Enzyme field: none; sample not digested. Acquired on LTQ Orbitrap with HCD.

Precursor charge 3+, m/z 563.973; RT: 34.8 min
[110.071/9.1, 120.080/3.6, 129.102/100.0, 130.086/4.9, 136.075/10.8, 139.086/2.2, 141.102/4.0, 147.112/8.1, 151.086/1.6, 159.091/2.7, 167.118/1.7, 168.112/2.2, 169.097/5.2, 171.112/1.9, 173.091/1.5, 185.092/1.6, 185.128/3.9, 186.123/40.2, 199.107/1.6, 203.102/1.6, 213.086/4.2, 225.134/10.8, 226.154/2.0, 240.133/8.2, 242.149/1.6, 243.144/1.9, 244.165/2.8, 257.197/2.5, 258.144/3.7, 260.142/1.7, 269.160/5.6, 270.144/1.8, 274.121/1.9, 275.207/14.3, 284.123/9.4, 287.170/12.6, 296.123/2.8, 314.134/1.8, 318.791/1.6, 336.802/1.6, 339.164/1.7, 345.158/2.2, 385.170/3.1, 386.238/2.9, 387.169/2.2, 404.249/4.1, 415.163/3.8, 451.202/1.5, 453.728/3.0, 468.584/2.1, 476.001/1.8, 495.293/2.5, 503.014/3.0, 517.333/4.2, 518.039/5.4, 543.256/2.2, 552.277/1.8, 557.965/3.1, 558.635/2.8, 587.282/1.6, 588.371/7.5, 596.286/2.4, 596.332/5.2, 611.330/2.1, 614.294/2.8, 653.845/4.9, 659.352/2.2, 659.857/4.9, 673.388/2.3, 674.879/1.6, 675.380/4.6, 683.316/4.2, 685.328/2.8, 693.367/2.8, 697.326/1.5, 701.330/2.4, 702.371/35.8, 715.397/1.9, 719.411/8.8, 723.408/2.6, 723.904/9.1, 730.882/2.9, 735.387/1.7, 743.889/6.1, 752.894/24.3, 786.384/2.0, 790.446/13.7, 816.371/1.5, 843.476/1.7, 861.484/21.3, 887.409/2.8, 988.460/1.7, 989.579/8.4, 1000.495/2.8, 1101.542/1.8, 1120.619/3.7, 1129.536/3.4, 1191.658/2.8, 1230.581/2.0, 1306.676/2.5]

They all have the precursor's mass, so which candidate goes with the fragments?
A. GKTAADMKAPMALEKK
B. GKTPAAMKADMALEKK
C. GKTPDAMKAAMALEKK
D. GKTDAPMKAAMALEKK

C fits best. Per candidate, the matched b and y ions number 11 for A, 13 for B, 20 for C and 17 for D.

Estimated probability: 0.99
Annotated peaks: 129.102 = y1-18, 130.086 = y1-17, 147.112 = y1, 168.112 = b2-18, 169.097 = b2-17, 171.112 = internal-TP-28, 185.092 = internal-PD-28, 185.128 = internal-AL, 186.123 = b2, 199.107 = internal-TP, 213.086 = internal-PD, 240.133 = internal-EK-18, 257.197 = y2-18, 258.144 = internal-EK, 260.142 = internal-MK, 269.160 = b3-18, 270.144 = b3-17, 274.121 = internal-AAM, 275.207 = y2, 284.123 = internal-PDA, 287.170 = b3, 296.123 = internal-TPD-18, 314.134 = internal-TPD, 345.158 = internal-AAMA, 385.170 = internal-TPDA, 386.238 = y3-18, 404.249 = y3, 415.163 = internal-PDAM, 468.584 = y13^3, 495.293 = y9^2, 517.333 = y4, 543.256 = b11-17^2, 552.277 = b6-18, 557.965 = parent-18^3, 588.371 = y5, 596.332 = y11^2, 614.294 = internal-PDAMKA, 653.845 = y12^2, 683.316 = b7-18, 693.367 = y13-18^2, 701.330 = b7, 702.371 = y13^2, 719.411 = y6, 743.889 = y14-18^2, 752.894 = y14^2, 790.446 = y7, 843.476 = y8-18, 861.484 = y8, 989.579 = y9, 1120.619 = y10, 1191.658 = y11, 1306.676 = y12